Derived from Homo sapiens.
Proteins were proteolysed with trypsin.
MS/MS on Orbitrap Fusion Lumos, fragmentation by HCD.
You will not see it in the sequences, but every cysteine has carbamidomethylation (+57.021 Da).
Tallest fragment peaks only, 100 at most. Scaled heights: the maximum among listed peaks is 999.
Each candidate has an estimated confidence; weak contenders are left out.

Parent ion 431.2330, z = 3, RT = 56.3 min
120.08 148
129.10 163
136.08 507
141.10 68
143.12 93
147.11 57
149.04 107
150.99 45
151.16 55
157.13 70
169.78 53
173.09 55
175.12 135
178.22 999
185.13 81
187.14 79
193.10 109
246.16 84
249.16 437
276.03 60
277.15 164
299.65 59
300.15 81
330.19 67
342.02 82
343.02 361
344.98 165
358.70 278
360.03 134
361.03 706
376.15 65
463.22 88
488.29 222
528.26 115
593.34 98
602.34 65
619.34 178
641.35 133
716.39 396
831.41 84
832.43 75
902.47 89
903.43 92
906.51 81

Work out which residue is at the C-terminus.
Arginine, symbol R.

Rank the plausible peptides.
LYLADPMK[+114.0429]AR (confidence 0.99)

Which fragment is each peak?
imm(Y) = 136.08, y1 = 175.12, y2 = 246.16, a2 = 249.16, b2 = 277.15, y5^2 = 358.70, internal YLAD = 463.22, y3 = 488.29, y4 = 619.34, y5 = 716.39, y6 = 831.41

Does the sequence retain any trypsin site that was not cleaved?
The peptide contains none.

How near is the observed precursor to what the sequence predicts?
Calculated m/z 431.2324 implies an error of +1.3 ppm.

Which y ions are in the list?
y1, y2, y3, y4, y5 and y6.

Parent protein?
Signal recognition particle 9 kDa protein (SRP9, P49458), residues 17 to 26.